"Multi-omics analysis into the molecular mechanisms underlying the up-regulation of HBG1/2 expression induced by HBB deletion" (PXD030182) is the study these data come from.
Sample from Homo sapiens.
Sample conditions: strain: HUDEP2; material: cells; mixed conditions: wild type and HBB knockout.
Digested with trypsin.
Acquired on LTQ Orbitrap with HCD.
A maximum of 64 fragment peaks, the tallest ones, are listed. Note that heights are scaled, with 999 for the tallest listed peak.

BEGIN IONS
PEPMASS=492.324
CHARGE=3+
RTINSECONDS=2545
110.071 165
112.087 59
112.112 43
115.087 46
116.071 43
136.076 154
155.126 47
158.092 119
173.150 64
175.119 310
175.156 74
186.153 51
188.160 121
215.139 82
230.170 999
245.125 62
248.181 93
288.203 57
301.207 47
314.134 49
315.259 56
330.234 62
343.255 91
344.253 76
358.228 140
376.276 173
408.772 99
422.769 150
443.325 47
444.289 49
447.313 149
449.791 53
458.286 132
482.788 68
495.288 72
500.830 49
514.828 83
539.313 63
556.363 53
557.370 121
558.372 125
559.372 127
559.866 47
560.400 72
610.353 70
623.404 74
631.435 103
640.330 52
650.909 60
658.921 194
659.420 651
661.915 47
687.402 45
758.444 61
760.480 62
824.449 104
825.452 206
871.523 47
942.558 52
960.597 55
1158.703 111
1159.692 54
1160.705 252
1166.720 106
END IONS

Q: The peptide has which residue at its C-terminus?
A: It is lysine (K).

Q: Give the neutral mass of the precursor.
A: The value is 1473.950 Da, the product of (m/z − 1.00728) and 3.

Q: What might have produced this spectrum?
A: (tmt)-QK(tmt)EALAK(tmt) (99%)

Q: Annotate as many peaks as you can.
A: 230.170 -> intact tag, 330.234 -> a1, 358.228 -> b1, 376.276 -> y1, 422.769 -> b3(2+), 447.313 -> y2, 458.286 -> b4(2+), 514.828 -> b5(2+), 559.372 -> y6(2+), 560.400 -> y3, 631.435 -> y4, 760.480 -> y5

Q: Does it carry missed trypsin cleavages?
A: Uncut after K2; total 1.

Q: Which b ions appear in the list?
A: b1, b3, b4 and b5.